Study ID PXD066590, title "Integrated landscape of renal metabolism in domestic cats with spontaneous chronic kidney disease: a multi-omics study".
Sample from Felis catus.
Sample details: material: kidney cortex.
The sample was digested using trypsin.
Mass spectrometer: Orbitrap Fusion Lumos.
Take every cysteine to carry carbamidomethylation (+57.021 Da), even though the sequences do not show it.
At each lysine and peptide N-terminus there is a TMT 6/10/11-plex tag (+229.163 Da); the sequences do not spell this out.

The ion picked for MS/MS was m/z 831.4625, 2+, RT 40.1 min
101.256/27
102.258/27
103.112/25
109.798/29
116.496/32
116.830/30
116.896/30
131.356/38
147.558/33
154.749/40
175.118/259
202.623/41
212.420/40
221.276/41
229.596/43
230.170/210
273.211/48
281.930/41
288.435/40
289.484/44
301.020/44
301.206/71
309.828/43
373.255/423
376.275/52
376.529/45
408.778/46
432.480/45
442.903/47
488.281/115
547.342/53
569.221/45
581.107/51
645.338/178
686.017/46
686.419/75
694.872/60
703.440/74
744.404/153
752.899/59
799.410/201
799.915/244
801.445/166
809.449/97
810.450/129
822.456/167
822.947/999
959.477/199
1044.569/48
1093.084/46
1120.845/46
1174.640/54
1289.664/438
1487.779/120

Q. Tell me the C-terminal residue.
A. R, that is, arginine.

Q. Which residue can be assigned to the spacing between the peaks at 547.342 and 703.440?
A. The match is arginine (R): gap 156.098, residue mass 156.101.

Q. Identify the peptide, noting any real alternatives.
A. AFVRPSGTEDVVR (confidence 99%)

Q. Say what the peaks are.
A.
y1+: 175.118
whole tag: 230.170
a1+: 273.211
b1+: 301.206
y3+: 373.255
y4+: 488.281
b3+: 547.342
b10++: 645.338
b4-NH3+: 686.419
b11++: 694.872
b4+: 703.440
b12++: 744.404
precursor-H2O++: 822.456
precursor-NH3++: 822.947
y9+: 959.477
b9+: 1174.640
b10+: 1289.664

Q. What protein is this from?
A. Phosphoacetylglucosamine mutase (PGM3, A0ABI7XBB7), residues 494 to 506.